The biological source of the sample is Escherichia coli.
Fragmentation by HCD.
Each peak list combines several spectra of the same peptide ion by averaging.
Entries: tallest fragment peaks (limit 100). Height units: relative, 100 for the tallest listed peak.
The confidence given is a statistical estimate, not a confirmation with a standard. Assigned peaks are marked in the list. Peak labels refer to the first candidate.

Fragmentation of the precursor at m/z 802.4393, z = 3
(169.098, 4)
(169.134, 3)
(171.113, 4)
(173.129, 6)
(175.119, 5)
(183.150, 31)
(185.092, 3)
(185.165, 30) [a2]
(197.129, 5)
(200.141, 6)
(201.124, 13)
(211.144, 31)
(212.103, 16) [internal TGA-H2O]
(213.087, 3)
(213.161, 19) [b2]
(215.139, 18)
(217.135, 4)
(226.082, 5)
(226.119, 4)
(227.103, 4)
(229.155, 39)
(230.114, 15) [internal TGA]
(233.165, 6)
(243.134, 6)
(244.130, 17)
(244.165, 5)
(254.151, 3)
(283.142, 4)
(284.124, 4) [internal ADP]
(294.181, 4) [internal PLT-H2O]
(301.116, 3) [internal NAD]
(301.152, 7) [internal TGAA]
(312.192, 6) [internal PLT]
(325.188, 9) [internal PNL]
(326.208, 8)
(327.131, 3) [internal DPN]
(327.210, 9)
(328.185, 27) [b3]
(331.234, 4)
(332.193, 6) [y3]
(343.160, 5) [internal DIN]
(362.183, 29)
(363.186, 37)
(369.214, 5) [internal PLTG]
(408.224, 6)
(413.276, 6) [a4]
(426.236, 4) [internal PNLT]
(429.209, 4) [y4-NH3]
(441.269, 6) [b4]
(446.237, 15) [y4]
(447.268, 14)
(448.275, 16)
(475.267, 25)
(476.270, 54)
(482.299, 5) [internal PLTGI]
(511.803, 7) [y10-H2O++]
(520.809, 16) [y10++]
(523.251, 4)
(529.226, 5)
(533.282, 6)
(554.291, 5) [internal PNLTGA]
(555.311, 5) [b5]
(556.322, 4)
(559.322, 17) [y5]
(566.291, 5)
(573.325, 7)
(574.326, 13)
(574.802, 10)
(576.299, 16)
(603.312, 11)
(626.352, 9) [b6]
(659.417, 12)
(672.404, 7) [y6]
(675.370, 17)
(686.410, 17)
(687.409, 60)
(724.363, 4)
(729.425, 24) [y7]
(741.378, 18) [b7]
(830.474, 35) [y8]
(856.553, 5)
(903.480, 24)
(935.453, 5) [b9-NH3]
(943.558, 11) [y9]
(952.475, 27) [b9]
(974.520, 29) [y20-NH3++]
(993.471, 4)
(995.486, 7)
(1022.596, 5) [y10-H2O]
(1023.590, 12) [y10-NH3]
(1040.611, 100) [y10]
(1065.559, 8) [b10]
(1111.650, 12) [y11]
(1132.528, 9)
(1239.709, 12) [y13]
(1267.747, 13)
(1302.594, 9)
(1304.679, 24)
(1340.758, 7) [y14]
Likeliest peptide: VIDINADPNLTGAAPLTGILNGQK (confidence 0.99)
Molecular formula: C105H177N29O35
Share of listed intensity explained: 44%
Backbone bonds with an ion: 18 of 23